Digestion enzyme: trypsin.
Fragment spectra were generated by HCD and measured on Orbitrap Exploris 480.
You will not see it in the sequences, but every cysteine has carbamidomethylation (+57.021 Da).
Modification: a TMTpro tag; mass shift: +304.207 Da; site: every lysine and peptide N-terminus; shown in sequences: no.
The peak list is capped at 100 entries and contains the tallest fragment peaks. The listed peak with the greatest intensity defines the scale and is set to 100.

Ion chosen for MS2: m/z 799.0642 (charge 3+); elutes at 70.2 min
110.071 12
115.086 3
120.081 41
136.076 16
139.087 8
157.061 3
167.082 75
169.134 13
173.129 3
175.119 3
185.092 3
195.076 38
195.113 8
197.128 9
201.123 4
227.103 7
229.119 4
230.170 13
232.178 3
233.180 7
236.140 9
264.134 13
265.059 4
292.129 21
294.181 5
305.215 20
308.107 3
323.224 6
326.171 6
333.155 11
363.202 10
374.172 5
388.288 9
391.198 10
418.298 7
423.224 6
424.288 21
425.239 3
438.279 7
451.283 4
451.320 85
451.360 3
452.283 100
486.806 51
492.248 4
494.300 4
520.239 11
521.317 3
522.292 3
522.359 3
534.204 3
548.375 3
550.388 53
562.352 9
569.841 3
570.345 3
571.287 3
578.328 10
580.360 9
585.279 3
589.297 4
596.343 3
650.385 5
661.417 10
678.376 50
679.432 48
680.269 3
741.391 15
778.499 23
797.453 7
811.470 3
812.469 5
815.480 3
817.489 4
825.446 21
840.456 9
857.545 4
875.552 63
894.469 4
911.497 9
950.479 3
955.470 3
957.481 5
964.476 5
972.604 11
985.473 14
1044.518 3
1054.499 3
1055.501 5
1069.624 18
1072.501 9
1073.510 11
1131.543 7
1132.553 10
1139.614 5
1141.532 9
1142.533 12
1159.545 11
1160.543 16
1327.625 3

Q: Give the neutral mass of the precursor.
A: 2394.171 Da [(m/z − 1.00728) × 3].

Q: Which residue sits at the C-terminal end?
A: Lysine (K).

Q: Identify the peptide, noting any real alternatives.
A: FPEFCSSPS[Phospho]PPVEVK (prob. 0.90)

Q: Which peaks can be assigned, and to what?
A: 451.320 y1+ | 550.388 y2+ | 679.432 y3+ | 778.499 y4+ | 875.552 y5+ | 438.279 y5++ | 972.604 y6+ | 486.806 y6++ | 452.283 b1+ | 678.376 b3+ | 825.446 b4+ | 985.473 b5+ | 1072.501 b6+ | 1159.545 b7+ | 661.417 y3-H2O+ | 857.545 y5-H2O+ | 521.317 y7-H3PO4++ | 569.841 y8-H3PO4++ | 1054.499 b6-H2O+ | 1141.532 b7-H2O+ | 424.288 a1+ | 650.385 a3+ | 797.453 a4+ | 957.481 a5+ | 1044.518 a6+ | 1131.543 a7+ | 167.082 SP-H2O internal | 169.134 PV-CO internal | 185.092 SP internal | 195.113 PP internal | 197.128 PV internal | 201.123 VE-CO internal | 227.103 PE internal | 229.119 VE internal | 265.059 PS[Phospho] internal | 294.181 PPV internal | 308.107 FC internal | 326.171 PVE internal | 374.172 PEF internal | 423.224 PPVE internal | 425.239 PVEV internal | 522.292 PPVEV internal | 534.204 PEFC internal | 120.081 Imm-F | 305.215 intact tag | 570.345 y8-H3PO4++ 13C | 1073.510 b6+ 13C | 1132.553 a7+ 13C | 1142.533 b7-H2O+ 13C | 1160.543 b7+ 13C

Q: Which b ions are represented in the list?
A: b1, b3, b4, b5, b6 and b7.

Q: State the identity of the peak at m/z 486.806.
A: You are looking at y6++ at m/z 486.806, which corresponds to the last 6 residues (PPVEVK), charge 2+.